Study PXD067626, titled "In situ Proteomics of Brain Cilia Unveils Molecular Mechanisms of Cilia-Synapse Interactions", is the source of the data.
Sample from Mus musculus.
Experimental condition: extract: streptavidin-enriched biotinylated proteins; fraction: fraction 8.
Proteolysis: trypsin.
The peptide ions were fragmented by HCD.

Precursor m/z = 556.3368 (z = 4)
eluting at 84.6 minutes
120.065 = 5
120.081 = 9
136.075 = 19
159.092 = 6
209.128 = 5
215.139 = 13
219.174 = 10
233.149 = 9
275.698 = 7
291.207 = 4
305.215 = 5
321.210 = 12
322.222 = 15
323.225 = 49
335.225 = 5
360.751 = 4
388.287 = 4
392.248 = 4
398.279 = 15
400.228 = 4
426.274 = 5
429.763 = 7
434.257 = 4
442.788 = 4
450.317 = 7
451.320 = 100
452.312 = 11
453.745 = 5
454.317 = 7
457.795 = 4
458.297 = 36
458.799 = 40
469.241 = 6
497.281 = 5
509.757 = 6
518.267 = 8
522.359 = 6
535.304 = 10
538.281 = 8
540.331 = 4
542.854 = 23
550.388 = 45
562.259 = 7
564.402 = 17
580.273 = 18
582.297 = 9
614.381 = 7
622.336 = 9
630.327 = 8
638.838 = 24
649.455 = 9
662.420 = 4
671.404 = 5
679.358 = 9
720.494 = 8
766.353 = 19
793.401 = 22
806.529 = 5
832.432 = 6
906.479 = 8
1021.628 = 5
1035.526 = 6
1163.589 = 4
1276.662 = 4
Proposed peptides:
  [+304.2071]-ETSGNLEQLLLAVVK[+304.2071] (confident, 99%)
Modified residues: a TMTpro tag on the N-terminus and a TMTpro tag on K15 | Calculated monoisotopic mass: 2221.3179 Da | Mass error: +0.1 ppm | Matched intensity: 33% | Bonds covered: 13 of 14 | Protein's organism: Mus musculus
Assigned peaks: {"y1": 451.320, "y2": 550.388, "y2²⁺": 275.698, "y3": 649.455, "y4": 720.494, "y4²⁺": 360.751, "b1": 434.257, "b2": 535.304, "b3": 622.336, "b4": 679.358, "b5": 793.401, "b6": 906.479, "b7": 1035.526, "b8": 1163.589, "b9": 1276.662, "whole tag": 305.215}